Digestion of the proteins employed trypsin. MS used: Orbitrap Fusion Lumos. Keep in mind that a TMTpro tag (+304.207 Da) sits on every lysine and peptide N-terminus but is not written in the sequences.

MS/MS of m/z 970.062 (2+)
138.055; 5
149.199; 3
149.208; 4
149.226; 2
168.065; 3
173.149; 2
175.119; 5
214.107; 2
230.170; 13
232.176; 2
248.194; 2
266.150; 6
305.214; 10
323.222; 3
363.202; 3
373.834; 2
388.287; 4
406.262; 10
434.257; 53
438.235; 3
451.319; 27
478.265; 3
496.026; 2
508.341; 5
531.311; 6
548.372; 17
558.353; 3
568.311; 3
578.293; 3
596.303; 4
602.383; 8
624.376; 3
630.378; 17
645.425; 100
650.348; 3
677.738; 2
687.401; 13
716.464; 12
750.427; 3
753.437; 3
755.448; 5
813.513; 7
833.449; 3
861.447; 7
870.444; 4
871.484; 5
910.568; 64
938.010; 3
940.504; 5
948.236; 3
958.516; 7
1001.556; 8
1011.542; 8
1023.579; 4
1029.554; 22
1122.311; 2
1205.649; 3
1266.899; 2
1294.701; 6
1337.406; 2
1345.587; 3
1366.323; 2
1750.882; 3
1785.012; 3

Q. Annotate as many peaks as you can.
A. int. APP 266.150; intact tag 305.214; int. PPAP 363.202; a1 406.262; b1 434.257; int. PVGPS 438.235; y1 451.319; b2 531.311; y2 548.372; a3 602.383; b3 630.378; y3 645.425; b4 687.401; y4 716.464; y13 2+ 753.437; y5 813.513; b6 871.484; y6 910.568; b7-H2O 940.504; b7 958.516; a8 1001.556; b8-H2O 1011.542; b8 1029.554; b10-H2O 1205.649; b11 1294.701

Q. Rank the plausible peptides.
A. EPVGPSSAPPAPPK - 0.99

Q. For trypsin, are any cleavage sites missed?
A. Zero.

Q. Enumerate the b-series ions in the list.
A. b1, b2, b3, b4, b6, b7, b8 and b11.